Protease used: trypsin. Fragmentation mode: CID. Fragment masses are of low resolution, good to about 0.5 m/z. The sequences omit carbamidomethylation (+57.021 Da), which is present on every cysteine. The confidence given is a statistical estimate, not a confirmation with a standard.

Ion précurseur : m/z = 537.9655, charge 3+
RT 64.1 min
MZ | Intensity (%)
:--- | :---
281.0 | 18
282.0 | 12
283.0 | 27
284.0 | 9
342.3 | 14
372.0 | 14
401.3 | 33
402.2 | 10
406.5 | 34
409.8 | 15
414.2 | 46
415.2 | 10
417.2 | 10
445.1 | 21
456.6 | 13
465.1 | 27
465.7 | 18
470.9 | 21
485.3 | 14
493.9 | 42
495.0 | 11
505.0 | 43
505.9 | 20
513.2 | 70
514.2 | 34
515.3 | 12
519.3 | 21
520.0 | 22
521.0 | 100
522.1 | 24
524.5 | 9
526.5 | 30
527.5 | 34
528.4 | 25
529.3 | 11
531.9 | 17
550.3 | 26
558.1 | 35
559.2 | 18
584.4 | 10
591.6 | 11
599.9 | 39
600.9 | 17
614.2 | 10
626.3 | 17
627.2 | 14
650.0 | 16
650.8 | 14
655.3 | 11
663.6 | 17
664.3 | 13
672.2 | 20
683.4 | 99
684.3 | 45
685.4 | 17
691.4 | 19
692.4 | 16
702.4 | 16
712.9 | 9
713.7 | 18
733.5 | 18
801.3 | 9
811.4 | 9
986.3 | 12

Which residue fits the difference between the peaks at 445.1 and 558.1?
The residue mass of leucine or isoleucine (L/I) is 113.1, which matches the gap of 113.0.

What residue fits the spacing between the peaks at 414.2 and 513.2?
Observed 99.0, residue mass 99.1, matched to valine (V).

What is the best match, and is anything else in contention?
1) MVDVLNEQGIVPGIK	99%

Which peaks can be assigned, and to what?
342.3 [y7++] | 401.3 [b7++] | 406.5 [y8++] | 414.2 [y4+] | 415.2 [y4+ iso1] | 417.2 [a4+] | 445.1 [b4+] | 465.1 [b8++] | 470.9 [y9++] | 493.9 [b9++] | 513.2 [y5+] | 527.5 [y10++] | 531.9 [precursor-H2O+++] | 550.3 [b10++] | 558.1 [b5+] | 584.4 [y11++] | 599.9 [b11++] | 626.3 [y6+] | 672.2 [b6+] | 683.4 [y7+] | 684.3 [y7+ iso1] | 691.4 [y13++] | 733.5 [b14++] | 801.3 [b7+] | 811.4 [y8+] | 986.3 [b9+]

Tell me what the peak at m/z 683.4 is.
Ion: y7+. m/z: 683.4. Corresponds to the last 7 residues (GIVPGIK), charge 1+.

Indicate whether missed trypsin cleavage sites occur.
Missed cleavages: none.